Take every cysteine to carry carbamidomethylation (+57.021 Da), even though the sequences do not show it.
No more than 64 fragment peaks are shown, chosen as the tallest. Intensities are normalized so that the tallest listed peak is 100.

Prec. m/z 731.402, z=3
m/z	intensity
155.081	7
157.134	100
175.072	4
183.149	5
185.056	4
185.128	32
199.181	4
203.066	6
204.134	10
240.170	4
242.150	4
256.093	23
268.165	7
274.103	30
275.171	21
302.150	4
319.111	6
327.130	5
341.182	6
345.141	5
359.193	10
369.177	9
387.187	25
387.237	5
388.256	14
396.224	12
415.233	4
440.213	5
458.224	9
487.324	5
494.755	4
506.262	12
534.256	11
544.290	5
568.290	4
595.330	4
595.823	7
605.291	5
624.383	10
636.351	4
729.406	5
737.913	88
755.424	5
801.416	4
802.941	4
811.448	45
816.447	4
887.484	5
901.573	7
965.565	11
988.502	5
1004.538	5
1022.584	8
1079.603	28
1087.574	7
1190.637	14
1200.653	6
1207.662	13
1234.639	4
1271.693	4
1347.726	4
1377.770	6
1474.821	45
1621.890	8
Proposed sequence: AIN(+0.98)SAIFPGIQGGPLMHVIAGK (98%)
Mods: deamidation on N3
Calculated monoisotopic mass: 2191.1823 Da
Intensity explained: 82%
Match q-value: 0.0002
Source protein: Serine hydroxymethyltransferase (glyA, Q0K7W0)
Location: 249-270
Measured neutral mass: 2191.184 Da
Annotated peaks: y2 204.134, y3 275.171, y4 388.256, y5 487.324, y6 624.383, y7 755.424, y9 965.565, y10 1022.584, y11 1079.603, y12 1207.662, y14 1377.770, y15 1474.821, y15^2 737.913, y16 1621.890, y16^2 811.448, y20^2 1004.538, b2 185.128, b4 387.187, b5 458.224, y12-NH3 1190.637, y12-NH3^2 595.823, y15-NH3^2 729.406, y16-NH3^2 802.941, b4-H2O 369.177, b5-H2O 440.213, a2 157.134, a4 359.193, PG internal 155.081, N(+0.98)S-CO internal 175.072, N(+0.98)S-H2O internal 185.056, N(+0.98)S internal 203.066, IQ internal 242.150, N(+0.98)SA-H2O internal 256.093, PGI internal 268.165, N(+0.98)SA internal 274.103, FPG internal 302.150, PGIQ internal 396.224, IFPG internal 415.233

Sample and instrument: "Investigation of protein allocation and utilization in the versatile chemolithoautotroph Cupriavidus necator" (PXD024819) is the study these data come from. Species of origin: Cupriavidus necator H16. Sample details: strain: H16 (DSM 428); genome: GCA_000009285.2; material: whole cells; setting: chemostat steady state; medium: minimal medium, ammonium limitation (fructose carbon source); dilution rate: 0.20 per hour. The proteins were cleaved with trypsin. Acquisition details: instrument Q Exactive HF, fragmentation HCD.